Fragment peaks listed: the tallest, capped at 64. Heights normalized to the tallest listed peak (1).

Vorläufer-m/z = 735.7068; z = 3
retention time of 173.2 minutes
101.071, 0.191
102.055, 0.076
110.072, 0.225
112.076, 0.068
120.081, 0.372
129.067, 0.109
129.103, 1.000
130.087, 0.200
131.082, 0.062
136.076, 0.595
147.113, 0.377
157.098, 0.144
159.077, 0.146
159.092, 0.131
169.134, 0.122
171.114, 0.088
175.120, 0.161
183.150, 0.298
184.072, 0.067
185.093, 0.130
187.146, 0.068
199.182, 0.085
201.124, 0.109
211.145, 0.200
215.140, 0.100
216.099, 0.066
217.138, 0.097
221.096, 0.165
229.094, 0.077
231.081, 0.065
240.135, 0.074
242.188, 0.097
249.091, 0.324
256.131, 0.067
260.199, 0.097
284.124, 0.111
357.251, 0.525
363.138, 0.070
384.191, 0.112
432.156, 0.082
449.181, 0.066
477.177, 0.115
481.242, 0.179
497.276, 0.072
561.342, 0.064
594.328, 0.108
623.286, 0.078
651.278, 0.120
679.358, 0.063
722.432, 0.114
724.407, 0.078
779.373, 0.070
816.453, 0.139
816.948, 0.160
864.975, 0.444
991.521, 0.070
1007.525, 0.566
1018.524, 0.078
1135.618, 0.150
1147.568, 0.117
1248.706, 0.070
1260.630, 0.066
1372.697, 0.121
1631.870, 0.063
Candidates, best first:
#1 M(+15.99)TNNPPSAQIKPGEYGFPLK [50%]
#2 M(+15.99)TNNPPSAQIKPGEYGFPIK [50%]
Precursor neutral mass: 2204.099 Da
Assigned peaks (top candidate):
ion	m/z
immonium Q	101.071
immonium E	102.055
immonium F	120.081
y1-H2O	129.103
y1-NH3	130.087
int(SA-CO)	131.082
immonium Y	136.076
y1	147.113
int(SA)	159.077
int(PL-CO)	183.150
b2-CH4SO	185.093
int(PL)	211.145
int(TN)	216.099
a2	221.096
int(NN)	229.094
b2-H2O	231.081
y2-H2O	242.188
b2	249.091
int(PSA)	256.131
y2	260.199
int(PGE)	284.124
y3	357.251
b3	363.138
int(PSAQ)	384.191
a4	449.181
b4	477.177
int(PPSAQ)	481.242
int(PSAQI)	497.276
y5	561.342
int(PPSAQI)	594.328
int(PGEYGF)	651.278
y6	724.407
y15²⁺	816.453
y15²⁺ isotope	816.948
y16²⁺	864.975
y9	1007.525
y10	1135.618
y11	1248.706

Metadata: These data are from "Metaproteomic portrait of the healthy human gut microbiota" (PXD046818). Sample details: organism: human gut metagenome; material: feces; clinical group: healthy. The protease used was trypsin. Mass spectrometer: orbitrap. Fragmentation method: HCD.